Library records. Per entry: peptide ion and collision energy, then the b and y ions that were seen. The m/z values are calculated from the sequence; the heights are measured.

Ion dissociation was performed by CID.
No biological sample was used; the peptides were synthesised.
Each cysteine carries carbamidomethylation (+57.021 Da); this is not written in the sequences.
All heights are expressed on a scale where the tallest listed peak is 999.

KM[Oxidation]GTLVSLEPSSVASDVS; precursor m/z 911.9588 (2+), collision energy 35
333.159 <59>[b3]  478.214 <88>[y5]  547.291 <147>[b5]  646.359 <382>[b6]  664.315 <59>[y7]  673.355 <29>[b13++]
708.874 <59>[b14++]  733.391 <147>[b7]  751.347 <59>[y8]  752.390 <59>[b15++]  809.903 <529>[b16++]  846.475 <411>[b8]
848.400 <911>[y9]  859.438 <529>[b17++]  975.518 <999>[b9]  977.442 <206>[y10]  1072.571 <118>[b10]  1090.526 <59>[y11]
1159.603 <88>[b11]  1177.558 <235>[y12]  1246.635 <59>[b12]  1276.627 <59>[y13]  1345.703 <176>[b13]  1416.740 <88>[b14]

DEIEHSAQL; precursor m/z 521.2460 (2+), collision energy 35
245.077 <110>[b2]  260.160 <60>[y2]  312.635 <20>[b5++]  331.198 <20>[y3]  342.669 <20>[y6++]  356.151 <50>[b6++]
358.161 <100>[b3]  391.669 <90>[b7++]  399.211 <70>[y7++]  455.699 <999>[b8++]  463.733 <270>[y8++]  487.203 <40>[b4]
555.289 <30>[y5]  624.262 <40>[b5]  684.331 <70>[y6]  711.294 <30>[b6]  782.332 <170>[b7]  797.415 <140>[y7]
910.390 <350>[b8]

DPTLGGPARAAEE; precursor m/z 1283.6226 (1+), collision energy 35
857.411 <10>[y9]  1071.543 <70>[y11]  1136.569 <40>[b12]  1168.596 <999>[y12]

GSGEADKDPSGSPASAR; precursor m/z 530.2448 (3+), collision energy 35
175.119 <33>[y1]  246.156 <22>[y2]  251.143 <333>[y5++]  294.659 <55>[y6++]  323.169 <22>[y7++]  331.125 <78>[b4]
333.188 <67>[y3]  402.162 <55>[b5]  404.225 <78>[y4]  415.212 <144>[y9++]  429.185 <44>[b9++]  472.701 <255>[b10++]
501.278 <999>[y5]  517.189 <22>[b6]  536.773 <144>[y11++]  544.728 <455>[b12++]  588.310 <78>[y6]  593.255 <22>[b13++]
594.286 <67>[y12++]  628.773 <22>[b14++]  629.805 <133>[y13++]  645.284 <166>[b7]  672.289 <67>[b15++]  694.326 <89>[y14++]
707.808 <67>[b16++]  722.837 <122>[y15++]  732.363 <44>[y8]  760.311 <122>[b8]  766.353 <11>[y16++]  944.396 <33>[b10]
1001.417 <22>[b11]  1088.449 <89>[b12]

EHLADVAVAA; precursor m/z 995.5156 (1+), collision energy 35
380.193 <10>[b3]  451.230 <20>[b4]  566.257 <40>[b5]  665.325 <180>[b6]  736.362 <270>[b7]  835.431 <999>[b8]
906.468 <859>[b9]

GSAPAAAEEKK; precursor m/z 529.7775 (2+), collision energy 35
275.208 <70>[y2]  384.188 <10>[b5]  404.250 <30>[y3]  422.232 <999>[y8++]  455.225 <20>[b6]  457.751 <290>[y9++]
501.267 <30>[y10++]  604.330 <70>[y5]  655.305 <20>[b8]  675.367 <80>[y6]  746.404 <50>[y7]  784.347 <50>[b9]
843.457 <250>[y8]  912.442 <20>[b10]  914.494 <10>[y9]

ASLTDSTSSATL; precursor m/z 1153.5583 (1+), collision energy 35
373.208 <29>[b4]  478.251 <14>[y5]  488.235 <43>[b5]  575.267 <57>[b6]  579.298 <100>[y6]  666.330 <128>[y7]
676.315 <157>[b7]  763.347 <243>[b8]  781.357 <86>[y8]  850.379 <257>[b9]  882.405 <128>[y9]  921.416 <757>[b10]
995.489 <114>[y10]  1022.464 <999>[b11]  1082.521 <14>[y11]

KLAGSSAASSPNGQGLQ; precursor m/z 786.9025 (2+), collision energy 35
260.160 <20>[y2]  313.223 <30>[b3]  317.182 <50>[y3]  370.245 <20>[b4]  445.241 <30>[y4]  457.277 <50>[b5]
502.262 <70>[y5]  544.309 <40>[b6]  564.786 <20>[b13++]  615.346 <200>[b7]  616.305 <70>[y6]  628.815 <30>[b14++]
657.326 <130>[b15++]  686.383 <410>[b8]  713.358 <999>[y7]  773.415 <390>[b9]  800.390 <330>[y8]  860.447 <589>[b10]
887.422 <260>[y9]  957.500 <30>[b11]  958.459 <150>[y10]  1029.496 <50>[y11]  1071.543 <150>[b12]  1116.528 <50>[y12]
1128.564 <60>[b13]  1203.560 <10>[y13]  1256.623 <240>[b14]  1260.582 <90>[y14]  1313.644 <60>[b15]  1331.619 <40>[y15]
1426.729 <190>[b16]

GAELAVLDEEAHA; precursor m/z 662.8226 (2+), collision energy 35
227.114 <80>[y2]  258.108 <50>[b3]  298.151 <80>[y3]  371.193 <90>[b4]  392.677 <10>[y7++]  427.194 <170>[y4]
442.230 <390>[b5]  534.272 <50>[y10++]  541.298 <759>[b6]  556.236 <220>[y5]  598.793 <90>[y11++]  618.299 <529>[b12++]
634.312 <210>[y12++]  654.382 <719>[b7]  671.263 <699>[y6]  769.409 <150>[b8]  784.347 <999>[y7]  883.416 <729>[y8]
898.452 <230>[b9]  954.453 <330>[y9]  1027.494 <100>[b10]  1067.537 <70>[y10]  1098.531 <120>[b11]

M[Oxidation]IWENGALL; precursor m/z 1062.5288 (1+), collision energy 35
447.206 <35>[b3]  487.287 <24>[y5]  576.249 <71>[b4]  616.330 <82>[y6]  690.292 <71>[b5]  747.313 <71>[b6]
802.409 <306>[y7]  818.350 <400>[b7]  915.493 <165>[y8]  931.434 <999>[b8]